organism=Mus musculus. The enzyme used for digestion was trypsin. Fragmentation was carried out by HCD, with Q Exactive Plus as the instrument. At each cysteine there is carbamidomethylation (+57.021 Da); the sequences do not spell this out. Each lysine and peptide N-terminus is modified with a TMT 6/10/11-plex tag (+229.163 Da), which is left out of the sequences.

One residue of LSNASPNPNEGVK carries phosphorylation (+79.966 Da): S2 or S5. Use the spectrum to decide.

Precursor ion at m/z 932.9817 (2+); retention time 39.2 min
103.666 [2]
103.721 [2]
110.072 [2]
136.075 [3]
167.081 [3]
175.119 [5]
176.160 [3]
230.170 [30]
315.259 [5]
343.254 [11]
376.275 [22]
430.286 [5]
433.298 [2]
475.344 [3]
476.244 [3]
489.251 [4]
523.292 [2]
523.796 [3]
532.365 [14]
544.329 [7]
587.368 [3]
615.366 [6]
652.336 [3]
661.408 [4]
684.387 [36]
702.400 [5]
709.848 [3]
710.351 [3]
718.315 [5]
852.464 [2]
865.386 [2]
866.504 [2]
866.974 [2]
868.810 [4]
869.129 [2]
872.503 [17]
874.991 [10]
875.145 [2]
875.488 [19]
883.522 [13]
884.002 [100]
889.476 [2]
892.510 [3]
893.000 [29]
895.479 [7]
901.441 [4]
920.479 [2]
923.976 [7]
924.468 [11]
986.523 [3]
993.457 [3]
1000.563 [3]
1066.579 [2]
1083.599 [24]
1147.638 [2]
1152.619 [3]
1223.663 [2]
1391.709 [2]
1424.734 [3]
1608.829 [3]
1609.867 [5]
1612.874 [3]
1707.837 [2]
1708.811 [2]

So it is S5: LSNAS(+79.97)PNPNEGVK. The fragment evidence, b2 at 430.286, b3 at 544.329 and b4 at 615.366, agrees with S5 but not with S2.

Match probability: 0.99
Fragment ions: y1 = 376.28, y2 = 475.34, y3 = 532.37, y4 = 661.41, y6 = 872.50, y8 = 1083.60, b1 = 343.25, b2 = 430.29, b3 = 544.33, b4 = 615.37, b7 = 993.46, y8-NH3 = 1066.58, y9-H3PO4 = 1152.62, y10-H3PO4 = 1223.66, y12-H3PO4 = 1424.73, b5-H3PO4 = 684.39, b7-H3PO4 = 895.48, b12-H3PO4 = 1391.71, a1 = 315.26, a4 = 587.37, prec-H2O^2 = 923.98, prec-NH3^2 = 924.47, whole tag = 230.17